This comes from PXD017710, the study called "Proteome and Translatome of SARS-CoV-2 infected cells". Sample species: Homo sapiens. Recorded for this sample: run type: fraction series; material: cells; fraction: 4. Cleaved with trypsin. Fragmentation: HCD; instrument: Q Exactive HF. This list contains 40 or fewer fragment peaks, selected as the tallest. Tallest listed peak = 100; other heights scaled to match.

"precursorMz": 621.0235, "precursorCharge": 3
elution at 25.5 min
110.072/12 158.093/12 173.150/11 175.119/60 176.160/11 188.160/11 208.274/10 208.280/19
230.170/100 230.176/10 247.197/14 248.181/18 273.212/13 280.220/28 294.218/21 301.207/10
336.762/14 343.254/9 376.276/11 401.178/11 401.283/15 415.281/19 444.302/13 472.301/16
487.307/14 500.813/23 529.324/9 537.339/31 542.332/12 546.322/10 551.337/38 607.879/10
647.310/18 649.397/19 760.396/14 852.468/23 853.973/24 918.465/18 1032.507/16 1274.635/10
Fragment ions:
y(1) +R	175.119
y(5)	647.310
y(6) +I	760.396
y(8) +GT	918.465
y(9) +N	1032.507
y(11) +LE	1274.635
b(1)²⁺ +(+229.16)-K(+229.16)	294.218
b(3)²⁺ +LE	415.281
b(4)²⁺ +N	472.301
b(5)²⁺ +G	500.813
b(6)²⁺ +T	551.337
b(7)²⁺ +I	607.879
y(1)-NH3	158.093
y(3)-NH3	401.178
b(6)-H2O²⁺	542.332
b(8)-H2O²⁺	649.397
tag ion	230.170
Peptide candidates: {"(+229.16)-K(+229.16)LENGTITQNER": "99%"}
Modified residues: a TMT 6/10/11-plex tag on the N-terminus and a TMT 6/10/11-plex tag on K1; Monoisotopic mass: 1860.0471 Da; Error: +0.9 ppm; Intensity explained: 55%; Protein match: Inositol 1,4,5-trisphosphate-gated calcium channel ITPR2 (ITPR2, Q14571); Position in protein: 458-469; Taxon: Homo sapiens; Stretches of unproven order: L2-E3, T8-E11